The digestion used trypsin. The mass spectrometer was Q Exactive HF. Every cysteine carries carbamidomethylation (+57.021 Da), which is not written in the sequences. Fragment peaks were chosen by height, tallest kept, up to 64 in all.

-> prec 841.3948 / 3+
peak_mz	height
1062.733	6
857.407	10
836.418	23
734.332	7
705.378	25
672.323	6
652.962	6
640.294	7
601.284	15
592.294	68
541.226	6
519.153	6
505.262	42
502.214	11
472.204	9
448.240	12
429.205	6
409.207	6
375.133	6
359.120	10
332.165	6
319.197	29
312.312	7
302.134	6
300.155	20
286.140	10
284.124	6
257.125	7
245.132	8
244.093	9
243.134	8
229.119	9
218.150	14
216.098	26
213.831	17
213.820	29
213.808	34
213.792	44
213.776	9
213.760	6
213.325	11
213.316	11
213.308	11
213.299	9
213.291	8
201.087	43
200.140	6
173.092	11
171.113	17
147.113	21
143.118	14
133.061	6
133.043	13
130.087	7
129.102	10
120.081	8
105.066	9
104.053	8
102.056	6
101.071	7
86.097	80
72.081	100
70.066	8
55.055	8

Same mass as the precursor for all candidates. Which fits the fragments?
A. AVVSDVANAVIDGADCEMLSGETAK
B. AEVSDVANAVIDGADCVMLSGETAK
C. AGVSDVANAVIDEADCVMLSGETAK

B

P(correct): 0.99
Peak identities: 72.081 -> imm(V) | 86.097 -> imm(L/I) | 102.056 -> imm(E) | 104.053 -> imm(M) | 129.102 -> y1-H2O | 130.087 -> y1-NH3 | 133.043 -> imm(C(cam)) | 143.118 -> int(VA-CO) | 147.113 -> y1 | 171.113 -> int(VA) | 173.092 -> a2 | 200.140 -> y2-H2O | 201.087 -> b2 | 218.150 -> y2 | 229.119 -> int(EV) | 244.093 -> int(DGA) | 245.132 -> int(ML) | 257.125 -> int(ANA) | 284.124 -> int(VSD-H2O) | 286.140 -> int(DVA) | 300.155 -> b3 | 302.134 -> int(VSD) | 319.197 -> y3 | 332.165 -> int(MLS) | 359.120 -> int(DGAD) | 375.133 -> int(DCV) | 448.240 -> y4 | 502.214 -> b5 | 505.262 -> y5 | 592.294 -> y6 | 601.284 -> b6 | 672.323 -> b7 | 705.378 -> y7 | 836.418 -> y8 | 857.407 -> b9